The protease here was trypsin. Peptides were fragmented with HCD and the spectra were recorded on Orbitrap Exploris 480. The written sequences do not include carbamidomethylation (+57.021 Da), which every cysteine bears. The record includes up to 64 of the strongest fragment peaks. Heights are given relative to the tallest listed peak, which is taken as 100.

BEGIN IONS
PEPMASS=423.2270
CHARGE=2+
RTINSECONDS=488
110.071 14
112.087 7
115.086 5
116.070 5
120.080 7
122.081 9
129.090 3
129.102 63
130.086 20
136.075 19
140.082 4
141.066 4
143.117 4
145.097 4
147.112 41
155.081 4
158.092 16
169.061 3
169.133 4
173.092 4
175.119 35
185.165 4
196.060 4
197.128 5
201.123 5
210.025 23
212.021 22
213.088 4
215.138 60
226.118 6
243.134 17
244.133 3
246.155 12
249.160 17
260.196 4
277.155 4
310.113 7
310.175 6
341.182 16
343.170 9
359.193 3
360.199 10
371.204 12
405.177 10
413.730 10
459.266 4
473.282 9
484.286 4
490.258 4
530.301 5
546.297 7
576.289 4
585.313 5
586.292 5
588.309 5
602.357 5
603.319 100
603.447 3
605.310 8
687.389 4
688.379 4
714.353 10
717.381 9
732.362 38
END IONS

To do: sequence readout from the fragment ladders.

The precursor ion (m/z 423.2270, charge 2+) has a neutral mass of 844.439 Da.

y ladder, read from the C-terminal end, beginning with water plus a proton (19.018):
y1 175.119: +156.101 = R
y2 246.155: +71.036 = A
y3 360.199: +114.044 = N
y4 459.266: +99.067 = V
y5 546.297: +87.031 = S
y6 603.319: +57.022 = G
y7 732.362: +129.043 = E
Intact peptide (MH+) less the final y ion: 113.08 = L/I

This spectrum was matched to LEGSVNAR, which has a computed mass of 844.440 Da. The ladders do not distinguish L from I.

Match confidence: firm
Marked peaks:
ion	m/z
y6	603.32
a2	215.14
y7	732.36
y1	175.12
b2	243.13
y1-NH3	158.09
y2	246.16
y3	360.20
y7-H2O	714.35
y3-NH3	343.17
imm. R-NH3	112.09
y5	546.30
y6-H2O	585.31
y6-NH3	586.29
y4	459.27